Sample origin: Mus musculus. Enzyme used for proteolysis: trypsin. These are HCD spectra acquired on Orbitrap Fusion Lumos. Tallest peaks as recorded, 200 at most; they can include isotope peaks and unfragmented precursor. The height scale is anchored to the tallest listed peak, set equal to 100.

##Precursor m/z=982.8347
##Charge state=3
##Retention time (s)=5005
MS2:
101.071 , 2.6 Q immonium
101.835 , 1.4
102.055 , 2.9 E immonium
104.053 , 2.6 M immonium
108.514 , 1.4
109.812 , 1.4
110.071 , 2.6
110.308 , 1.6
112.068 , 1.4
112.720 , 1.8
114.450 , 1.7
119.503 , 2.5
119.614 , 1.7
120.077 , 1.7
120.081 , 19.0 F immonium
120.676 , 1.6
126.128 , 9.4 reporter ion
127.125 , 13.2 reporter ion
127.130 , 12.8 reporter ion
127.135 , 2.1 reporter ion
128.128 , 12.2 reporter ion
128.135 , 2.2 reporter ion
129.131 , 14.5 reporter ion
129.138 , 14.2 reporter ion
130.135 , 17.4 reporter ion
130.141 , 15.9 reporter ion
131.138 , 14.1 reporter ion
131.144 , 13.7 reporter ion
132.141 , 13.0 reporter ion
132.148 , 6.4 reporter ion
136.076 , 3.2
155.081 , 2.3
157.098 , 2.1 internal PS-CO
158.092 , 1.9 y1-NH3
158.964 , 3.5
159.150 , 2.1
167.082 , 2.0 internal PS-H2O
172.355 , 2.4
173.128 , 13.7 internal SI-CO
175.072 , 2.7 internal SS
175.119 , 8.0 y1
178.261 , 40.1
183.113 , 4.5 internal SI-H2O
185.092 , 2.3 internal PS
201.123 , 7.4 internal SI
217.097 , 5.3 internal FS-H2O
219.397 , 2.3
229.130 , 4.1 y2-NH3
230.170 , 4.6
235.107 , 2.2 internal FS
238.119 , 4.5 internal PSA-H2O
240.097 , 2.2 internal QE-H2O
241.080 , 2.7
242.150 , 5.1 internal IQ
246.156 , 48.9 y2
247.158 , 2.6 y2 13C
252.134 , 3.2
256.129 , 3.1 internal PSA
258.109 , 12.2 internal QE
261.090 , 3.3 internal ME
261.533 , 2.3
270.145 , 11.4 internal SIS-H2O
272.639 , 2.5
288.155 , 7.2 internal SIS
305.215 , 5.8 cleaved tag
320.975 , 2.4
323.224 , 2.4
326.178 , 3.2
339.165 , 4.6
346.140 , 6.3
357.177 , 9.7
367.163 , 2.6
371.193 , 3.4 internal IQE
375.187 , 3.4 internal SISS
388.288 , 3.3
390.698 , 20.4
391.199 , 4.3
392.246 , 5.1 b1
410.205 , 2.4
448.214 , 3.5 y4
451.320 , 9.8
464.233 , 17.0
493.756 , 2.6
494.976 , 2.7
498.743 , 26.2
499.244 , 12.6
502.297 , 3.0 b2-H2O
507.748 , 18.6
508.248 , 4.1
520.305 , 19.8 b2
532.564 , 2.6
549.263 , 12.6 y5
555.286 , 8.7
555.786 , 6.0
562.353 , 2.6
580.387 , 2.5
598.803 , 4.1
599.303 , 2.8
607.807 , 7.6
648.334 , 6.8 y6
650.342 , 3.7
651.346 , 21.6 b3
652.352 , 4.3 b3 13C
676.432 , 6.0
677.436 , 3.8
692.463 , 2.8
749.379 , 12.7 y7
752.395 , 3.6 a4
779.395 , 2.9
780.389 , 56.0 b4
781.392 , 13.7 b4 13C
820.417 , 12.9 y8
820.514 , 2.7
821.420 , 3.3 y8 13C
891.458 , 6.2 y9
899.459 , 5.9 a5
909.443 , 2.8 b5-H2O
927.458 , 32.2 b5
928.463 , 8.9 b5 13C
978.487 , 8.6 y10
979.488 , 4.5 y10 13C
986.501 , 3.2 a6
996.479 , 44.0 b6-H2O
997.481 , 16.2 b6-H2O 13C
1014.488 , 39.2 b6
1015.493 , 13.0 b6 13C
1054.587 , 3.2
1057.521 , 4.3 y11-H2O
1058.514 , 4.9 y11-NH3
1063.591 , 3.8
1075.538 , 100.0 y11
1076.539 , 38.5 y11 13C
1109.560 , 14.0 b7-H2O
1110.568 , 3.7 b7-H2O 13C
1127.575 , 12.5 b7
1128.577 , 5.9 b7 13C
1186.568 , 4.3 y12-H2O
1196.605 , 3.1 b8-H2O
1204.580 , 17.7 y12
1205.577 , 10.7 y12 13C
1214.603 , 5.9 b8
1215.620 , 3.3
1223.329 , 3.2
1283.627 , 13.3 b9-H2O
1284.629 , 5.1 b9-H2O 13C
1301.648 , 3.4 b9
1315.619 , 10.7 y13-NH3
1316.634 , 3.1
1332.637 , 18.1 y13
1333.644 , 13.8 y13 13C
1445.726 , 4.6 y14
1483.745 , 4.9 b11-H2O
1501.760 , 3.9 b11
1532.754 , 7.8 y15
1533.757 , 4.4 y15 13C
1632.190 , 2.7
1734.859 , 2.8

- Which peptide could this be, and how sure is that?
  [TMTpro]-SQMEFSISSLSIQEPSAATVTSDAR 90%

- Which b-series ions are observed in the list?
  b1, b2, b3, b4, b5, b6, b7, b8, b9 and b11.

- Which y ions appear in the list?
  y1, y2, y4, y5, y6, y7, y8, y9, y10, y11, y12, y13, y14 and y15.

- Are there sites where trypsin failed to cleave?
  None present.

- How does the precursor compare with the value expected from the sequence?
  We calculate m/z 982.8277, so the error is +7.1 ppm.